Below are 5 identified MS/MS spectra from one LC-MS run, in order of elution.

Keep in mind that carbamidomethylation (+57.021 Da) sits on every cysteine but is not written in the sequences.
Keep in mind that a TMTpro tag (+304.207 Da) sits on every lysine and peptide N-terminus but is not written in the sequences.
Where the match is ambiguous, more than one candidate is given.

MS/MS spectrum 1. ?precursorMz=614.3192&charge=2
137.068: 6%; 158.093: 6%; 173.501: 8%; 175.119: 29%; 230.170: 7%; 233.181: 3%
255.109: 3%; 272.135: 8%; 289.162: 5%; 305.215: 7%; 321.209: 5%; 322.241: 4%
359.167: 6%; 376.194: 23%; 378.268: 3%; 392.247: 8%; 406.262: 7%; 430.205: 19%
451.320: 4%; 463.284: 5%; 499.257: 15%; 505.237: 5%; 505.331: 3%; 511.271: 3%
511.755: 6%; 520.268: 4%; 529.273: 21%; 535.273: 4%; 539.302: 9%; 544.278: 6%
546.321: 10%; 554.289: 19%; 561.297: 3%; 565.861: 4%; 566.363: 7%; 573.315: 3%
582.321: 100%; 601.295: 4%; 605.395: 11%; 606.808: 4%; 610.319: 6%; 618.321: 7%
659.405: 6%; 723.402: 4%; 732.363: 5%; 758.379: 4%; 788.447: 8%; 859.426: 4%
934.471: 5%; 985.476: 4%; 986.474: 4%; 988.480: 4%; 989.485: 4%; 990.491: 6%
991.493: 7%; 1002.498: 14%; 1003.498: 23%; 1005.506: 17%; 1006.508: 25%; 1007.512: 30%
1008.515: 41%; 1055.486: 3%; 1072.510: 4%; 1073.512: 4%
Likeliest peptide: TGM(ox)IESNR, 0.99
Theoretical neutral mass: 1226.6250 Da
Protein match: Disks large homolog 3 (Dlg3, Q62936)
Organism: Rattus norvegicus
Order taken from the database: none
What each peak is:
137.068: 6% unknown; 158.093: 6% y(1)-NH3; 173.501: 8% unknown; 175.119: 29% y(1); 230.170: 7% unknown; 233.181: 3% unknown
255.109: 3% unknown; 272.135: 8% y(2)-NH3; 289.162: 5% y(2); 305.215: 7% whole tag; 321.209: 5% unknown; 322.241: 4% unknown
359.167: 6% y(3)-NH3; 376.194: 23% y(3); 378.268: 3% a(1); 392.247: 8% unknown; 406.262: 7% b(1); 430.205: 19% unknown
451.320: 4% unknown; 463.284: 5% b(2); 499.257: 15% unknown; 505.237: 5% y(4); 505.331: 3% unknown; 511.271: 3% unknown
511.755: 6% unknown; 520.268: 4% unknown; 529.273: 21% unknown; 535.273: 4% unknown; 539.302: 9% unknown; 544.278: 6% unknown
546.321: 10% b(3)-CH4SO; 554.289: 19% unknown; 561.297: 3% unknown; 565.861: 4% unknown; 566.363: 7% unknown; 573.315: 3% unknown
582.321: 100% a(3); 601.295: 4% y(5)-NH3; 605.395: 11% unknown; 606.808: 4% unknown; 610.319: 6% b(3); 618.321: 7% y(5)
659.405: 6% b(4)-CH4SO; 723.402: 4% b(4); 732.363: 5% unknown; 758.379: 4% y(7)-CH4SO; 788.447: 8% b(5)-CH4SO; 859.426: 4% unknown
934.471: 5% unknown; 985.476: 4% unknown; 986.474: 4% unknown; 988.480: 4% unknown; 989.485: 4% unknown; 990.491: 6% unknown
991.493: 7% unknown; 1002.498: 14% unknown; 1003.498: 23% unknown; 1005.506: 17% unknown; 1006.508: 25% unknown; 1007.512: 30% unknown
1008.515: 41% unknown; 1055.486: 3% unknown; 1072.510: 4% unknown; 1073.512: 4% unknown

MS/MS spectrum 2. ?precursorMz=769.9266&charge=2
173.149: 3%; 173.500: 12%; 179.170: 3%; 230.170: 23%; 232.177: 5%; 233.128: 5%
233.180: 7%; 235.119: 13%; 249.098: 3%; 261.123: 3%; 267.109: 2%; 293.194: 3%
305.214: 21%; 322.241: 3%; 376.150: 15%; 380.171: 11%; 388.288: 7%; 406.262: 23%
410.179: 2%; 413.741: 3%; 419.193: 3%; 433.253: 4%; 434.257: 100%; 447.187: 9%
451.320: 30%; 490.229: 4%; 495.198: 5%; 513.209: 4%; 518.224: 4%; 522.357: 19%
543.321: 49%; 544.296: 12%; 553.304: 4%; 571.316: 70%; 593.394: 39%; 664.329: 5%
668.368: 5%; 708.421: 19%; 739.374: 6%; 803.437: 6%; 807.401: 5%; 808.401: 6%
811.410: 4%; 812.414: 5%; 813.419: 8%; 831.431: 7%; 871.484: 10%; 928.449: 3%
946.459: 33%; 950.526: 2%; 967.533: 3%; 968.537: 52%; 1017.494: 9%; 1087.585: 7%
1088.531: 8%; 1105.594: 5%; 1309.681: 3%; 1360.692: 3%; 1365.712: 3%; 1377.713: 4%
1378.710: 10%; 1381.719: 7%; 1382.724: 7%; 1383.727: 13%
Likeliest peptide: EHPYDAAK, 0.99
Theoretical neutral mass: 1537.8386 Da
Order taken from the database: none
What each peak is:
173.149: 3% unknown; 173.500: 12% unknown; 179.170: 3% unknown; 230.170: 23% unknown; 232.177: 5% unknown; 233.128: 5% internal PY-CO
233.180: 7% unknown; 235.119: 13% internal HP; 249.098: 3% unknown; 261.123: 3% internal PY; 267.109: 2% unknown; 293.194: 3% unknown
305.214: 21% whole tag; 322.241: 3% unknown; 376.150: 15% internal PYD; 380.171: 11% unknown; 388.288: 7% unknown; 406.262: 23% a(1)
410.179: 2% unknown; 413.741: 3% unknown; 419.193: 3% unknown; 433.253: 4% unknown; 434.257: 100% b(1); 447.187: 9% internal PYDA
451.320: 30% y(1); 490.229: 4% unknown; 495.198: 5% unknown; 513.209: 4% internal HPYD; 518.224: 4% internal PYDAA; 522.357: 19% y(2)
543.321: 49% a(2); 544.296: 12% y(7)-H2O(2+); 553.304: 4% y(7)(2+); 571.316: 70% b(2); 593.394: 39% y(3); 664.329: 5% unknown
668.368: 5% b(3); 708.421: 19% y(4); 739.374: 6% unknown; 803.437: 6% a(4); 807.401: 5% unknown; 808.401: 6% unknown
811.410: 4% unknown; 812.414: 5% unknown; 813.419: 8% b(4)-H2O; 831.431: 7% b(4); 871.484: 10% y(5); 928.449: 3% b(5)-H2O
946.459: 33% b(5); 950.526: 2% y(6)-H2O; 967.533: 3% unknown; 968.537: 52% y(6); 1017.494: 9% b(6); 1087.585: 7% y(7)-H2O
1088.531: 8% b(7); 1105.594: 5% y(7); 1309.681: 3% unknown; 1360.692: 3% unknown; 1365.712: 3% unknown; 1377.713: 4% unknown
1378.710: 10% unknown; 1381.719: 7% unknown; 1382.724: 7% unknown; 1383.727: 13% unknown

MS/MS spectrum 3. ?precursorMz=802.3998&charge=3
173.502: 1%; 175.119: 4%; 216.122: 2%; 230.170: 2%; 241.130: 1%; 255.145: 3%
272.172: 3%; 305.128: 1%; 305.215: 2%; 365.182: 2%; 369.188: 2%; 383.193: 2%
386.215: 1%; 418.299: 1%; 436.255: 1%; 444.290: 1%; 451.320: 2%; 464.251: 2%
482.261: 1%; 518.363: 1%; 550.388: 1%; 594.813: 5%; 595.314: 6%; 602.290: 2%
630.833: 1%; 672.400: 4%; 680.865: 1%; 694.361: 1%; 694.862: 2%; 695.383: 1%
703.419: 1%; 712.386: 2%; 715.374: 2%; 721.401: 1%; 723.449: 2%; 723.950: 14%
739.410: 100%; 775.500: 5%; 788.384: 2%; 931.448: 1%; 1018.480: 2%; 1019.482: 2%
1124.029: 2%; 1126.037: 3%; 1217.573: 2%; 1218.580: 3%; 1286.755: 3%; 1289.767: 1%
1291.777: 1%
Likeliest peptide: RPEEGTVDAQSSELSENPR, 0.90
Theoretical neutral mass: 2404.1791 Da
Protein match: Inositol-trisphosphate 3-kinase B (Itpkb, P42335)
Organism: Rattus norvegicus
Order taken from the database: R1-D8, A9-Q10, S12-E13, S15-E16
What each peak is:
173.502: 1% unknown; 175.119: 4% y(1); 216.122: 2% unknown; 230.170: 2% unknown; 241.130: 1% unknown; 255.145: 3% y(2)-NH3
272.172: 3% y(2); 305.128: 1% unknown; 305.215: 2% whole tag; 365.182: 2% unknown; 369.188: 2% y(3)-NH3; 383.193: 2% unknown
386.215: 1% y(3); 418.299: 1% unknown; 436.255: 1% unknown; 444.290: 1% unknown; 451.320: 2% unknown; 464.251: 2% unknown
482.261: 1% unknown; 518.363: 1% unknown; 550.388: 1% unknown; 594.813: 5% b(8)(2+); 595.314: 6% b(8)(2+) 13C; 602.290: 2% y(5)
630.833: 1% unknown; 672.400: 4% unknown; 680.865: 1% unknown; 694.361: 1% b(10)(2+); 694.862: 2% b(10)(2+) 13C; 695.383: 1% unknown
703.419: 1% unknown; 712.386: 2% unknown; 715.374: 2% y(6); 721.401: 1% unknown; 723.449: 2% unknown; 723.950: 14% unknown
739.410: 100% unknown; 775.500: 5% unknown; 788.384: 2% unknown; 931.448: 1% y(8); 1018.480: 2% y(9); 1019.482: 2% y(9) 13C
1124.029: 2% unknown; 1126.037: 3% unknown; 1217.573: 2% y(11); 1218.580: 3% y(11) 13C; 1286.755: 3% unknown; 1289.767: 1% unknown
1291.777: 1% unknown

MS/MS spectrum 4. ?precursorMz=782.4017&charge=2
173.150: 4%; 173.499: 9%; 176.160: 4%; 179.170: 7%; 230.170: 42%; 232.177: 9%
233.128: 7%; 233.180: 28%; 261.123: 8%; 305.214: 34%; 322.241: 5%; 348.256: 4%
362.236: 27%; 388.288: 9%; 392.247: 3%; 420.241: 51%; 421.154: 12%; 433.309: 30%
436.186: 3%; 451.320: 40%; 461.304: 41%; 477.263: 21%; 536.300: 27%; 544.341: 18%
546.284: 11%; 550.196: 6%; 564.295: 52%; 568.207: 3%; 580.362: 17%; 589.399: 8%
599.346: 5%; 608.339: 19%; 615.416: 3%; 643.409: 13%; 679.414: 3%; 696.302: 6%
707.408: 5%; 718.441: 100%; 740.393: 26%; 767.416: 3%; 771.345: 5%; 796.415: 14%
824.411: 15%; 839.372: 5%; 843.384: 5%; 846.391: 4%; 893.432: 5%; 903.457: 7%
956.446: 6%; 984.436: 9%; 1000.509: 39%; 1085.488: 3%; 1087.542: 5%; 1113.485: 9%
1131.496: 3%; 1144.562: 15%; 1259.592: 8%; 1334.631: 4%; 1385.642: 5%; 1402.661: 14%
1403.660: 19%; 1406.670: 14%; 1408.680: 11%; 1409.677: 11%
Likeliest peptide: DGSPYCEK, 0.99
Theoretical neutral mass: 1562.7896 Da
Protein match: Actin-binding LIM protein 1 (Ablim1, A0A8I5Y6A1)
Organism: Rattus norvegicus
Order taken from the database: none
What each peak is:
173.150: 4% unknown; 173.499: 9% unknown; 176.160: 4% unknown; 179.170: 7% unknown; 230.170: 42% unknown; 232.177: 9% unknown
233.128: 7% unknown; 233.180: 28% unknown; 261.123: 8% unknown; 305.214: 34% whole tag; 322.241: 5% unknown; 348.256: 4% unknown
362.236: 27% unknown; 388.288: 9% unknown; 392.247: 3% a(1); 420.241: 51% b(1); 421.154: 12% internal PYC; 433.309: 30% y(1)-H2O
436.186: 3% unknown; 451.320: 40% y(1); 461.304: 41% unknown; 477.263: 21% b(2); 536.300: 27% a(3); 544.341: 18% unknown
546.284: 11% b(3)-H2O; 550.196: 6% internal PYCE; 564.295: 52% b(3); 568.207: 3% unknown; 580.362: 17% y(2); 589.399: 8% unknown
599.346: 5% unknown; 608.339: 19% unknown; 615.416: 3% unknown; 643.409: 13% unknown; 679.414: 3% unknown; 696.302: 6% unknown
707.408: 5% unknown; 718.441: 100% unknown; 740.393: 26% y(3); 767.416: 3% unknown; 771.345: 5% unknown; 796.415: 14% a(5)
824.411: 15% b(5); 839.372: 5% unknown; 843.384: 5% unknown; 846.391: 4% unknown; 893.432: 5% unknown; 903.457: 7% y(4)
956.446: 6% a(6); 984.436: 9% b(6); 1000.509: 39% y(5); 1085.488: 3% a(7); 1087.542: 5% y(6); 1113.485: 9% b(7)
1131.496: 3% unknown; 1144.562: 15% y(7); 1259.592: 8% unknown; 1334.631: 4% unknown; 1385.642: 5% unknown; 1402.661: 14% unknown
1403.660: 19% unknown; 1406.670: 14% unknown; 1408.680: 11% unknown; 1409.677: 11% unknown

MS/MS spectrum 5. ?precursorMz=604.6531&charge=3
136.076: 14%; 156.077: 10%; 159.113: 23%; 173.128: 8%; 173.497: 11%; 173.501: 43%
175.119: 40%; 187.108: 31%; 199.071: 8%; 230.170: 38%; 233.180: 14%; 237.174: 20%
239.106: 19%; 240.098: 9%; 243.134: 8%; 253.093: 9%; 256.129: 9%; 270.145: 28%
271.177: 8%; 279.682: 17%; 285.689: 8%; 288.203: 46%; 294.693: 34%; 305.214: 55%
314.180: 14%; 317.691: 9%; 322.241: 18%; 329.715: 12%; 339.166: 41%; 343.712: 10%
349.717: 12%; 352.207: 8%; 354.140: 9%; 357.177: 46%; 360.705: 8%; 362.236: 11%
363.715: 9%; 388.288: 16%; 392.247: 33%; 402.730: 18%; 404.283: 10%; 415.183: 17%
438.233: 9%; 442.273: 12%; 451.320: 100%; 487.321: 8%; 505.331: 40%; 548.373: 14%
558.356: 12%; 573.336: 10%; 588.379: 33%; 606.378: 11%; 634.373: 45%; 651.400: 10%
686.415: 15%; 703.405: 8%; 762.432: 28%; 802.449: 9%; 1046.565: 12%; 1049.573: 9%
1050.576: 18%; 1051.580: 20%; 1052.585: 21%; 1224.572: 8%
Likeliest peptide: SIEQMDTDHK, 0.99
Theoretical neutral mass: 1810.9380 Da
Order taken from the database: M5-D6
What each peak is:
136.076: 14% unknown; 156.077: 10% unknown; 159.113: 23% unknown; 173.128: 8% unknown; 173.497: 11% unknown; 173.501: 43% unknown
175.119: 40% unknown; 187.108: 31% unknown; 199.071: 8% unknown; 230.170: 38% unknown; 233.180: 14% unknown; 237.174: 20% unknown
239.106: 19% unknown; 240.098: 9% unknown; 243.134: 8% unknown; 253.093: 9% unknown; 256.129: 9% unknown; 270.145: 28% unknown
271.177: 8% unknown; 279.682: 17% unknown; 285.689: 8% unknown; 288.203: 46% unknown; 294.693: 34% y(2)(2+); 305.214: 55% whole tag
314.180: 14% unknown; 317.691: 9% unknown; 322.241: 18% unknown; 329.715: 12% unknown; 339.166: 41% unknown; 343.712: 10% unknown
349.717: 12% unknown; 352.207: 8% y(3)(2+); 354.140: 9% internal TDH; 357.177: 46% unknown; 360.705: 8% unknown; 362.236: 11% unknown
363.715: 9% unknown; 388.288: 16% unknown; 392.247: 33% b(1); 402.730: 18% y(4)(2+); 404.283: 10% unknown; 415.183: 17% unknown
438.233: 9% unknown; 442.273: 12% unknown; 451.320: 100% y(1); 487.321: 8% b(2)-H2O; 505.331: 40% b(2); 548.373: 14% unknown
558.356: 12% unknown; 573.336: 10% unknown; 588.379: 33% y(2); 606.378: 11% a(3); 634.373: 45% b(3); 651.400: 10% unknown
686.415: 15% unknown; 703.405: 8% y(3); 762.432: 28% b(4); 802.449: 9% unknown; 1046.565: 12% unknown; 1049.573: 9% unknown
1050.576: 18% unknown; 1051.580: 20% unknown; 1052.585: 21% unknown; 1224.572: 8% b(8)

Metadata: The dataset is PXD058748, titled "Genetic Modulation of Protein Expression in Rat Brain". The sample was sourced from Rattus norvegicus. Sample conditions: material: whole brain. Enzyme: trypsin. For these measurements the instrument was Orbitrap Fusion and fragmentation was done by HCD.